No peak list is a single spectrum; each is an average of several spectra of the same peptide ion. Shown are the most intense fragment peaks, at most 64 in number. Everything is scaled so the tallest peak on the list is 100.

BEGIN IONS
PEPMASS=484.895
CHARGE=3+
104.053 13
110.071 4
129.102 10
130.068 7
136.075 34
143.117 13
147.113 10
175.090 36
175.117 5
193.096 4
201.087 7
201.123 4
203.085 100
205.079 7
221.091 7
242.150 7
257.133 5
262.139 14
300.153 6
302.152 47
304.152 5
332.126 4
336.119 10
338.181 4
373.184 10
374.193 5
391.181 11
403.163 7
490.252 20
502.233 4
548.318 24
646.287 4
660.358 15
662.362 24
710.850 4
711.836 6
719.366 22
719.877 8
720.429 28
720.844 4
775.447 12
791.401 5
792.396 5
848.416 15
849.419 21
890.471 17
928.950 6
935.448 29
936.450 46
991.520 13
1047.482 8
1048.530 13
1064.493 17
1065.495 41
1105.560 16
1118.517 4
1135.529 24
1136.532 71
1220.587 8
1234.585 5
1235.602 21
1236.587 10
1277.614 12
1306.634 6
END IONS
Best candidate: MAVAESGM(ox)GIVEDK
Confidence in the match: fair, 75%
Next best: M(ox)AVAESGMGIVEDK (speculative, 25%)
Positional isomers that this scan does not fully resolve.
Peak assignments (first sequence):
203.09 → b(2)
302.15 → b(3)
175.09 → a(2)
490.25 → y(4)
660.36 → y(6)
262.14 → y(2)
104.05 → imm M
391.18 → y(3)
147.11 → y(1)
129.10 → y(1)-18
242.15 → internal-AVA
300.15 → internal-VAE
646.29 → b(7)
502.23 → b(5)

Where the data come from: The sample is from Escherichia coli. The experiment used HCD for fragmentation.